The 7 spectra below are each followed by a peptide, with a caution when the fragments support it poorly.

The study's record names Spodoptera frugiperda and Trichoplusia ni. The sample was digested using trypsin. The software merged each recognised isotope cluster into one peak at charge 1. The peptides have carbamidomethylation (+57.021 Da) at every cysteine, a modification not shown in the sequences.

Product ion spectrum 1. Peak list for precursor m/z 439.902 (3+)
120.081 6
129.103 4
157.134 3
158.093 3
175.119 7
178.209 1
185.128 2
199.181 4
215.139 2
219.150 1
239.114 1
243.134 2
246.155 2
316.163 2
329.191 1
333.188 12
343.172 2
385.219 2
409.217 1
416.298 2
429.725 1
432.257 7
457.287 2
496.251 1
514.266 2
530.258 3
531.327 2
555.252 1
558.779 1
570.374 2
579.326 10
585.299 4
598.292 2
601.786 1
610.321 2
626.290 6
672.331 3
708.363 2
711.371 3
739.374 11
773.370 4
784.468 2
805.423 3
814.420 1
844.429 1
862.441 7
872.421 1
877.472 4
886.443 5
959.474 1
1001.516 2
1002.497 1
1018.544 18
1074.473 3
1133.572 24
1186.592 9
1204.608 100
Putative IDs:
- IADRGPEFVSAR (prob. 99%)
Fragment assignments: 120.081 (F immonium), 157.134 (a2), 158.093 (y1-NH3), 175.119 (y1), 185.128 (b2), 246.155 (y2), 316.163 (y3-NH3), 333.188 (y3), 343.172 (int(ADR)), 432.257 (y4), 496.251 (b5-NH3), 558.779 (y10-NH3²⁺), 579.326 (y5), 708.363 (y6), 739.374 (b7), 805.423 (y7), 844.429 (y8-H2O), 862.441 (y8), 886.443 (b8), 1001.516 (y9-NH3), 1018.544 (y9), 1133.572 (y10), 1186.592 (y11-H2O), 1204.608 (y11)

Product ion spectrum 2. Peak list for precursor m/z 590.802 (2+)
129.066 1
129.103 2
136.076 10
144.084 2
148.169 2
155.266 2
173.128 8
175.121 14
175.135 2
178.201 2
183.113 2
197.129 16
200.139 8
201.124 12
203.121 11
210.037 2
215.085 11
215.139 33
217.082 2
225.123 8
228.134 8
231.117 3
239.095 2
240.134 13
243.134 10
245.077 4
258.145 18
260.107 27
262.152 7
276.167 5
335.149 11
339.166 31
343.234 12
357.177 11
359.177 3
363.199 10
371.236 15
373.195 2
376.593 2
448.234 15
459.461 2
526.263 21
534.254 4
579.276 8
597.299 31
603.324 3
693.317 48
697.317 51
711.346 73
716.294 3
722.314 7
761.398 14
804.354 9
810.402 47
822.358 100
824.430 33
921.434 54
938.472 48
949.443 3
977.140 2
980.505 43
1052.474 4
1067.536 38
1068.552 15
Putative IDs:
- ELNLNAYTSR (prob. 60%)
- EINLNAYTSR (prob. 40%)
Fragment assignments, taking the likeliest candidate: 136.076 (Y immonium), 175.121 (y1), 215.139 (a2), 225.123 (b2-H2O), 243.134 (b2), 262.152 (y2), 339.166 (b3-H2O), 357.177 (b3), 363.199 (y3), 526.263 (y4), 597.299 (y5), 711.346 (y6), 824.430 (y7), 921.434 (y8-NH3), 938.472 (y8)

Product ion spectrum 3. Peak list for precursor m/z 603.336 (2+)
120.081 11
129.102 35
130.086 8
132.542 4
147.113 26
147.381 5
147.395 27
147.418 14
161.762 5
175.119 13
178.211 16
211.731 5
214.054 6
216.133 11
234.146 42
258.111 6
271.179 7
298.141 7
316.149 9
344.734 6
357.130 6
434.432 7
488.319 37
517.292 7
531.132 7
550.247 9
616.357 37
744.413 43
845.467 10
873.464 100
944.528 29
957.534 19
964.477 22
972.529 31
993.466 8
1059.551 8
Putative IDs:
- RFNVVQEVSK (prob. 99%)
Fragment assignments: 120.081 (F immonium), 129.102 (y1-H2O), 130.086 (y1-NH3), 147.113 (y1), 216.133 (y2-H2O), 234.146 (y2), 258.111 (int(QE)), 298.141 (int(EVS-H2O)), 316.149 (int(EVS)), 517.292 (b4), 616.357 (b5), 744.413 (b6), 845.467 (a7), 873.464 (b7), 944.528 (a8), 972.529 (b8), 1059.551 (b9)

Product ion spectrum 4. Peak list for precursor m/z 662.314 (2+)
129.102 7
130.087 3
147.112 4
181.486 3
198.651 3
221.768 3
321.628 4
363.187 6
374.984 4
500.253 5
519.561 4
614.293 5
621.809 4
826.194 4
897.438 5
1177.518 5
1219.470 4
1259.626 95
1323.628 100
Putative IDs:
- LRDDNISM[Oxidation]SEK (prob. 90%)
Fragment assignments: 129.102 (y1-H2O), 130.087 (y1-NH3), 147.112 (y1), 363.187 (y3), 500.253 (b4), 614.293 (b5), 897.438 (b8-CH4SO), 1177.518 (b10), 1323.628 (parent)

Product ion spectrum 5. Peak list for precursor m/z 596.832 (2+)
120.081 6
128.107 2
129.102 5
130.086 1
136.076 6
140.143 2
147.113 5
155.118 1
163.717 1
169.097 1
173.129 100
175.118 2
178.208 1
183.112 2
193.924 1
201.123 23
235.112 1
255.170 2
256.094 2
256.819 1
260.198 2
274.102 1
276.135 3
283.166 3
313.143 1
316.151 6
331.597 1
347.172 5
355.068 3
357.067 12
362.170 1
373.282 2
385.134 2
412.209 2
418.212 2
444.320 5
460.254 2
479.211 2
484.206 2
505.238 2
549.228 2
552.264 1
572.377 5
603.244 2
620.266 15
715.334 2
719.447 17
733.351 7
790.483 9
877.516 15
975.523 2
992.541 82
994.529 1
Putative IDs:
- TVDSAFQAIIK (prob. 99%)
Fragment assignments: 120.081 (F immonium), 129.102 (y1-H2O), 130.086 (y1-NH3), 147.113 (y1), 173.129 (a2), 183.112 (b2-H2O), 201.123 (b2), 256.094 (int(DSA-H2O)), 260.198 (y2), 274.102 (int(DSA)), 276.135 (int(FQ)), 316.151 (b3), 347.172 (int(AFQ)), 373.282 (y3), 418.212 (int(AFQA)), 444.320 (y4), 460.254 (int(FQAI)), 572.377 (y5), 719.447 (y6), 790.483 (y7), 877.516 (y8), 975.523 (y9-NH3), 992.541 (y9)

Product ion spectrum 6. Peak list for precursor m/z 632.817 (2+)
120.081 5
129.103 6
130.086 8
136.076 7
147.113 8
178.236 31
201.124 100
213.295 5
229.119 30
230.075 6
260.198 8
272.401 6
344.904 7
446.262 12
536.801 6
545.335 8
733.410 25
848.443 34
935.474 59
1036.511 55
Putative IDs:
- DLTSDSTVGELK (prob. 99%)
Fragment assignments: 129.103 (y1-H2O), 130.086 (y1-NH3), 147.113 (y1), 201.124 (a2), 229.119 (b2), 260.198 (y2), 446.262 (y4), 545.335 (y5), 733.410 (y7), 848.443 (y8), 935.474 (y9), 1036.511 (y10)

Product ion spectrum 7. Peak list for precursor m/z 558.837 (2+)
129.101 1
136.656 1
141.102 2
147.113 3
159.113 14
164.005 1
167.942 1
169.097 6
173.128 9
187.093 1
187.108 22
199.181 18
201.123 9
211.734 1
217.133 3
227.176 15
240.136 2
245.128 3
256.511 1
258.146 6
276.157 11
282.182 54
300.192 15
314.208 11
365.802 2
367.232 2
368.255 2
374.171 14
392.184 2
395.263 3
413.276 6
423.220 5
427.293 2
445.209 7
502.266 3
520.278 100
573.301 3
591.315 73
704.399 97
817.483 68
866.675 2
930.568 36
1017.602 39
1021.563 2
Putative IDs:
- VSLLLAPFEK (prob. 99%)
Fragment assignments: 129.101 (y1-H2O), 147.113 (y1), 159.113 (a2), 169.097 (b2-H2O), 173.128 (int(SL-CO)), 187.108 (b2), 199.181 (int(LL-CO)), 201.123 (int(SL)), 217.133 (int(PF-CO)), 227.176 (int(LL)), 245.128 (int(PF)), 258.146 (y2-H2O), 276.157 (y2), 282.182 (b3-H2O), 300.192 (b3), 314.208 (int(SLL)), 374.171 (int(PFE)), 395.263 (b4-H2O), 413.276 (b4), 423.220 (y3), 427.293 (int(SLLL)), 445.209 (int(APFE)), 502.266 (y4-H2O), 520.278 (y4), 573.301 (y5-H2O), 591.315 (y5), 704.399 (y6), 817.483 (y7), 930.568 (y8), 1017.602 (y9)